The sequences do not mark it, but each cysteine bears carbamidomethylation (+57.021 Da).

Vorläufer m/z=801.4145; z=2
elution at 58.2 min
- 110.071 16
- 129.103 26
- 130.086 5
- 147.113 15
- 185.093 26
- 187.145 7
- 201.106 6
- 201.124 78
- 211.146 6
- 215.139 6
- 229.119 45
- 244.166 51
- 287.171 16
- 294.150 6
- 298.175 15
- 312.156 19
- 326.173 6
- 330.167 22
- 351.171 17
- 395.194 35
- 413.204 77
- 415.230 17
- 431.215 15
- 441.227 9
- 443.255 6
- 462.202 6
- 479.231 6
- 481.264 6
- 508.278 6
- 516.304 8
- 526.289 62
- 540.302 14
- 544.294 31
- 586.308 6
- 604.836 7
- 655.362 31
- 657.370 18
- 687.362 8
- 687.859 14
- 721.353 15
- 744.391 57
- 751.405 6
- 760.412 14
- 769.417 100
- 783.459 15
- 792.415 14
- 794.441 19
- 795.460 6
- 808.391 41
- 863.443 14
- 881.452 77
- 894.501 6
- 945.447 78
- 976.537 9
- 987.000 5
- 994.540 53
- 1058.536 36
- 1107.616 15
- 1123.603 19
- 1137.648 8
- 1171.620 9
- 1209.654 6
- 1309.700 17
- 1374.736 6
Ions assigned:
110.071 Imm-H
129.103 y1-H2O
130.086 y1-NH3
147.113 y1
187.145 int(IT-CO)
201.124 a2
215.139 int(IT)
229.119 b2
287.171 y3-CH4SO
294.150 y2
312.156 b3-H2O
330.167 b3
351.171 y3
413.204 b4-H2O
415.230 y4-CH4SO
431.215 b4
462.202 y4-NH3
479.231 y4
516.304 a5
526.289 b5-H2O
544.294 b5
586.308 y10²⁺
655.362 y12-CH4SO²⁺
687.362 y12²⁺
721.353 y6
744.391 y7-CH4SO
769.417 precursor-CH4SO²⁺
792.415 precursor-H2O²⁺
794.441 b7
808.391 y7
881.452 y8-CH4SO
945.447 y8
976.537 b9-H2O
994.540 y9-CH4SO
1058.536 y9
1107.616 y10-CH4SO
1123.603 b10
1171.620 y10
Candidates, best first:
#1 DITTLLHSLEQGM[+15.9949]K - 0.99
Mods: oxidation on M13
Error: +0.9 ppm
Explained intensity: 77%
Cleavages seen: 11 of 13
Source protein: E3 ubiquitin-protein ligase TRIM69 (TRIM69, Q86WT6)
Location: 272-285

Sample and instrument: Taxon: Homo sapiens. For digestion, trypsin was used. Note that fragmentation was by HCD.